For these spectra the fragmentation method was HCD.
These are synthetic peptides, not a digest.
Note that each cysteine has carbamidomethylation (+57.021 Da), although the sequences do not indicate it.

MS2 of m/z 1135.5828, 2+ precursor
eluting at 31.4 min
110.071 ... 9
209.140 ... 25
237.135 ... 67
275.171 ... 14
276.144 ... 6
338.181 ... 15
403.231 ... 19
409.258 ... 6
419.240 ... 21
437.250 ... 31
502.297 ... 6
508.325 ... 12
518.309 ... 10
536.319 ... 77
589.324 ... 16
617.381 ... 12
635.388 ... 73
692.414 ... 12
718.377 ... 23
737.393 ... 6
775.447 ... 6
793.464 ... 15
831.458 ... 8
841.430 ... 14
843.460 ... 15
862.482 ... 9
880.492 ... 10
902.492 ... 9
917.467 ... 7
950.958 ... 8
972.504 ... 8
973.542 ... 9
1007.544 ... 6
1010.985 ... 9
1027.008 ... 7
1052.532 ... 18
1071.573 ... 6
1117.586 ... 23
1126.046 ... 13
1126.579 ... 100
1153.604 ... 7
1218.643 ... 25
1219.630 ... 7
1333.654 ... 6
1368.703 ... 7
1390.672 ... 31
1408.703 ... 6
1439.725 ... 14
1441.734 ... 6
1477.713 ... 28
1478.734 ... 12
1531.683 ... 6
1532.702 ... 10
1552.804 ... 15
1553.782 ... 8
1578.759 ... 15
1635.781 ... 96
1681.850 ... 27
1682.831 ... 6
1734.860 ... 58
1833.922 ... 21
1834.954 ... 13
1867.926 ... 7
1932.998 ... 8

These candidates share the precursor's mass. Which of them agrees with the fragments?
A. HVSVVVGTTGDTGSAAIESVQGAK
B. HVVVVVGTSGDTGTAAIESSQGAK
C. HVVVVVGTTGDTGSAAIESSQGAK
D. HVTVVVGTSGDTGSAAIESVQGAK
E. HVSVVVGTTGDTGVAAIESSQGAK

Choice D (HVTVVVGTSGDTGSAAIESVQGAK). Ion matches (b and y): 23 for A, 5 for B, 5 for C, 36 for D and 12 for E.

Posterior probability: 0.99
Explained peaks: 110.071 = imm(H); 209.140 = a2; 237.135 = b2; 275.171 = y3; 338.181 = b3; 403.231 = y4; 409.258 = a4; 419.240 = b4-H2O; 437.250 = b4; 502.297 = y5; 508.325 = a5; 518.309 = b5-H2O; 536.319 = b5; 589.324 = y6; 617.381 = b6-H2O; 635.388 = b6; 692.414 = b7; 718.377 = y7; 775.447 = b8-H2O; 793.464 = b8; 831.458 = y8; 841.430 = b18 2+; 862.482 = b9-H2O; 880.492 = b9; 902.492 = y9; 917.467 = y20 2+; 973.542 = y10; 1027.008 = b22 2+; 1052.532 = b11; 1117.586 = y12; 1126.579 = parent-H2O 2+; 1153.604 = b12; 1218.643 = y13; 1333.654 = y14; 1368.703 = b15; 1390.672 = y15; 1439.725 = b16; 1477.713 = y16; 1552.804 = b17; 1578.759 = y17; 1635.781 = y18; 1681.850 = b18; 1734.860 = y19; 1833.922 = y20; 1867.926 = b20; 1932.998 = y21